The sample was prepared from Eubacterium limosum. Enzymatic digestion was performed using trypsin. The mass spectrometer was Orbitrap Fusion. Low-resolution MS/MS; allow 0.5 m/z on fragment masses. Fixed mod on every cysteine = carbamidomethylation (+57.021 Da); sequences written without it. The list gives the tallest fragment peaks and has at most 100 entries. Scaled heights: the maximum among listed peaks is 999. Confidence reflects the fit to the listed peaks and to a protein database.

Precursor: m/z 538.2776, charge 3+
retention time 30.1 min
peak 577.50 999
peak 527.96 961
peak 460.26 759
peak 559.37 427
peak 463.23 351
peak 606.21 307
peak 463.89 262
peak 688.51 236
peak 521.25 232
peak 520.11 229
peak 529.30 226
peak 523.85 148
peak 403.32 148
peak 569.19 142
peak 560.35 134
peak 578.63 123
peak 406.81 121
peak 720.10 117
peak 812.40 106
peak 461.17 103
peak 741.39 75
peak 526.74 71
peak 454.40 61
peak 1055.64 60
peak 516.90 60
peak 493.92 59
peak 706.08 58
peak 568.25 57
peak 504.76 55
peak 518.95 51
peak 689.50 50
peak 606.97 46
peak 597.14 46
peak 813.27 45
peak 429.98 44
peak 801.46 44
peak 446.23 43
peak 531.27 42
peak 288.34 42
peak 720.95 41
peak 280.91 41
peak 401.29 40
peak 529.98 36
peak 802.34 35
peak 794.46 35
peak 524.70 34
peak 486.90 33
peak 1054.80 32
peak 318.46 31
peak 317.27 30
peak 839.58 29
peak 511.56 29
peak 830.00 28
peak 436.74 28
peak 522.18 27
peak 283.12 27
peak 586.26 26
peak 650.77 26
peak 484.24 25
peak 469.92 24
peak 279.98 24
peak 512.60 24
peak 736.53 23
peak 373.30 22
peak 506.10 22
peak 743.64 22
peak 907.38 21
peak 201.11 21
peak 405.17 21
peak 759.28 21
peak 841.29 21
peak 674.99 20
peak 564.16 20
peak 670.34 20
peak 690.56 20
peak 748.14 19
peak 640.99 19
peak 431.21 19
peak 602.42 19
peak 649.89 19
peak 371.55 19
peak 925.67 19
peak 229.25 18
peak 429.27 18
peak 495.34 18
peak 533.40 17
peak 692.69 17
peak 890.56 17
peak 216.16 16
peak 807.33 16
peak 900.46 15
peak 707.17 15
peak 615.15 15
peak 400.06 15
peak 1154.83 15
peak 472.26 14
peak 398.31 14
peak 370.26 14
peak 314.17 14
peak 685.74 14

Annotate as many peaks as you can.
288.34 = y2+ +IR, 403.32 = y3+ +D, 460.26 = y4+ +G, 559.37 = y5+ +V, 688.51 = y6+ +E, 801.46 = y7+ +L, 401.29 = y7++, 670.34 = b6+, 741.39 = b7+ +A, 812.40 = b8+ +A, 406.81 = b8++, 463.23 = b9++ +L, 527.96 = b10++ +E, 577.50 = b11++ +V, 606.21 = b12++ +G, 720.10 = b14++ +DI, 461.17 = y4+ iso1, 560.35 = y5+ iso1, 689.50 = y6+ iso1, 813.27 = b8+ iso1

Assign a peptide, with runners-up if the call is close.
QSVPEEAALEVGDIR (confident, 99%)

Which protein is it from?
UDP-glucose 4-epimerase (B2M23_17040, A0AAC9W3X6), residues 39 to 53 (not unique: other genes encoding it, 1).

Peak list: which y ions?
y2, y3, y4, y5, y6 and y7.